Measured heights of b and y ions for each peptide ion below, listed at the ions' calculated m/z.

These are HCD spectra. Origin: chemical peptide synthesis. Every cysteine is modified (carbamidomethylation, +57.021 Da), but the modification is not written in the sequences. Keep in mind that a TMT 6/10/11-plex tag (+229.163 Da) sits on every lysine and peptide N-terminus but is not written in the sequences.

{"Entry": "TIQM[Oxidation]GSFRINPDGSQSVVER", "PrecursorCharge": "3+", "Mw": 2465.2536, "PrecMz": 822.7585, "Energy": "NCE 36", "ions": [[175.12, 611, "y1"], [331.22, 278, "b1"], [444.30, 222, "b2"], [537.26, 111, "y10++"], [572.36, 222, "b3"], [583.81, 56, "b8++"], [697.38, 56, "b10++"], [802.41, 111, "y14++"], [803.42, 333, "b12++"], [804.42, 222, "y7"], [861.44, 1000, "y8"], [863.45, 111, "b6"], [874.44, 167, "y16++"], [875.44, 111, "b14++"], [939.47, 56, "b15++"], [976.47, 111, "y9"], [982.99, 111, "b16++"], [1032.52, 56, "b17++"], [1073.52, 444, "y10"], [1146.58, 111, "b19++"], [1187.57, 167, "y11"], [1300.65, 111, "y12"]]}

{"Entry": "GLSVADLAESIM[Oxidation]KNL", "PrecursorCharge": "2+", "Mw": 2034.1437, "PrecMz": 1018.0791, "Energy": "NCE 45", "ions": [[287.19, 550, "b1"], [400.28, 490, "b2"], [487.31, 710, "b3"], [586.38, 320, "b4"], [603.40, 110, "y3"], [657.41, 180, "b5"], [772.44, 1000, "b6"], [885.52, 260, "b7"], [956.56, 180, "b8"], [1085.60, 130, "b9"], [1172.64, 60, "b10"]]}

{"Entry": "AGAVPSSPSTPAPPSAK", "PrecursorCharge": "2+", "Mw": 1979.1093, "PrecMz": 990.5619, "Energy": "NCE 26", "ions": [[301.21, 40, "b1"], [358.23, 20, "b2"], [376.28, 100, "y1"], [429.27, 190, "b3"], [447.31, 40, "y2"], [528.33, 1000, "b4"], [591.34, 20, "y10++"], [625.39, 10, "b5"], [631.40, 40, "y4"], [712.42, 60, "b6"], [726.90, 140, "y13++"], [728.45, 520, "y5"], [776.43, 30, "y14++"], [799.45, 230, "b7"], [840.46, 20, "y16++"], [896.54, 290, "y7"], [983.54, 40, "b9"], [997.59, 40, "y8"], [1084.58, 170, "b10"], [1181.67, 190, "y10"], [1252.67, 230, "b12"], [1268.70, 40, "y11"], [1355.74, 20, "y12"], [1452.79, 510, "y13"], [1533.81, 10, "b15"], [1551.86, 30, "y14"], [1604.85, 30, "b16"]]}

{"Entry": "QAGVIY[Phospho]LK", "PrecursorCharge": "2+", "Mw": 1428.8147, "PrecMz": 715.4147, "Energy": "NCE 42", "ions": [[358.23, 1000, "b1"], [376.28, 660, "y1"], [429.27, 380, "b2"], [486.29, 650, "b3"], [489.36, 280, "y2"], [585.36, 650, "b4"], [698.44, 330, "b5"], [732.39, 160, "y3"], [845.47, 100, "y4"], [941.47, 90, "b6"], [944.54, 20, "y5"], [1001.56, 50, "y6"], [1054.55, 30, "b7"], [1072.60, 60, "y7"]]}

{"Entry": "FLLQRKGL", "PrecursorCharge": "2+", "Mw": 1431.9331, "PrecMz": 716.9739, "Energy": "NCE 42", "ions": [[377.24, 1000, "b1"], [472.32, 50, "y6++"], [490.32, 800, "b2"], [528.86, 50, "y7++"], [546.38, 350, "y3"], [603.41, 550, "b3"], [622.92, 25, "b6++"], [651.43, 100, "b7++"], [702.48, 75, "y4"], [731.47, 325, "b4"], [830.54, 125, "y5"], [887.57, 200, "b5"], [943.62, 175, "y6"], [1056.71, 200, "y7"]]}

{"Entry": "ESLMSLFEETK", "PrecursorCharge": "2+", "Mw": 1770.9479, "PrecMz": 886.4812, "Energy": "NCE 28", "ions": [[359.21, 730, "b1"], [376.28, 640, "y1"], [446.24, 380, "b2"], [477.32, 1000, "y2"], [559.33, 900, "b3"], [606.37, 690, "y3"], [690.37, 870, "b4"], [735.41, 570, "y4"], [777.40, 490, "b5"], [882.48, 950, "y5"], [890.49, 630, "b6"], [995.56, 250, "y6"], [1037.55, 370, "b7"], [1082.59, 510, "y7"], [1166.60, 300, "b8"], [1213.63, 380, "y8"], [1295.64, 300, "b9"], [1326.72, 120, "y9"], [1396.69, 110, "b10"], [1413.75, 250, "y10"]]}

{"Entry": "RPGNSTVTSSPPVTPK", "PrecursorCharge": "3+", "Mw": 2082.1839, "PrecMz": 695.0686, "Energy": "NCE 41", "ions": [[237.17, 70, "y2++"], [287.69, 30, "y3++"], [371.21, 30, "b5++"], [376.28, 280, "y1"], [385.75, 50, "y5++"], [386.27, 100, "b1"], [421.74, 130, "b6++"], [434.28, 180, "y6++"], [471.27, 120, "b7++"], [473.33, 1000, "y2"], [521.31, 10, "y8++"], [521.80, 150, "b8++"], [565.31, 110, "b9++"], [574.38, 300, "y3"], [608.83, 70, "b10++"], [657.35, 20, "b11++"], [673.44, 90, "y4"], [770.50, 190, "y5"], [842.47, 40, "b6"], [867.55, 60, "y6"], [941.54, 20, "b7"], [1042.58, 20, "b8"], [1129.62, 20, "b9"], [1216.65, 40, "b10"]]}

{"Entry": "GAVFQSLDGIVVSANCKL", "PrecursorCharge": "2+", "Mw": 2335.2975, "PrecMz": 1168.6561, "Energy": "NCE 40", "ions": [[287.19, 290, "b1"], [358.23, 1000, "b2"], [457.30, 720, "b3"], [489.36, 180, "y2"], [604.37, 460, "b4"], [649.39, 220, "y3"], [732.42, 410, "b5"], [763.43, 200, "y4"], [819.46, 190, "b6"], [834.47, 180, "y5"], [921.50, 320, "y6"], [932.54, 110, "b7"], [1020.57, 120, "y7"], [1047.57, 350, "b8"], [1104.59, 390, "b9"], [1119.64, 190, "y8"], [1217.67, 180, "b10"], [1289.74, 160, "y10"], [1316.74, 120, "b11"]]}

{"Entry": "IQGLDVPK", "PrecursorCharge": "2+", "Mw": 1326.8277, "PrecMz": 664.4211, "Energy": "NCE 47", "ions": [[343.25, 420, "b1"], [376.28, 280, "y1"], [471.31, 250, "b2"], [473.33, 1000, "y2"], [528.33, 190, "b3"], [572.40, 120, "y3"], [641.42, 80, "b4"], [687.42, 30, "y4"], [756.45, 710, "b5"], [855.51, 50, "b6"], [857.53, 20, "y6"]]}

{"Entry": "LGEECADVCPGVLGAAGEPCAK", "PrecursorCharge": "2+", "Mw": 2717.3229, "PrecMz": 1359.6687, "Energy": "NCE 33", "ions": [[343.25, 100, "b1"], [376.28, 200, "y1"], [400.28, 20, "b2"], [447.31, 100, "y2"], [529.32, 120, "b3"], [607.34, 30, "y3"], [658.36, 110, "b4"], [704.40, 1000, "y4"], [818.39, 90, "b5"], [833.44, 50, "y5"], [889.43, 90, "b6"], [890.46, 250, "y6"], [961.50, 180, "y7"], [1004.46, 510, "b7"], [1032.53, 70, "y8"], [1089.56, 240, "y9"], [1103.52, 260, "b8"], [1202.64, 160, "y10"], [1263.55, 270, "b9"], [1417.63, 40, "b11"], [1455.78, 180, "y13"], [1516.70, 60, "b12"], [1615.81, 30, "y14"], [1629.78, 50, "b13"], [1686.80, 20, "b14"], [1714.88, 20, "y15"], [1828.88, 20, "b16"], [1829.91, 30, "y16"]]}

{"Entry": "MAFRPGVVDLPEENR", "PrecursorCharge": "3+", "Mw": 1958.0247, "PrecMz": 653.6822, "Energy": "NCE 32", "ions": [[175.12, 129, "y1"], [289.16, 387, "y2"], [322.65, 65, "y5++"], [361.21, 32, "b1"], [368.21, 194, "b4++"], [418.20, 129, "y3"], [432.25, 65, "b2"], [544.32, 32, "b8++"], [579.32, 32, "b3"], [601.83, 1000, "b9++"], [644.30, 226, "y5"], [658.37, 290, "b10++"], [757.38, 516, "y6"], [771.42, 355, "b12++"], [799.92, 65, "y14++"], [835.94, 516, "b13++"], [892.96, 129, "b14++"], [971.48, 129, "y8"], [1224.62, 129, "y11"]]}

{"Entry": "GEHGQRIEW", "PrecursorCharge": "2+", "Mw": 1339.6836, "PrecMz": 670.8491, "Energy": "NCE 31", "ions": [[416.23, 375, "b2"], [447.74, 500, "b6++"], [553.29, 250, "b3"], [568.80, 1000, "b8++"], [738.37, 125, "b5"], [788.40, 250, "y6"], [925.46, 625, "y7"]]}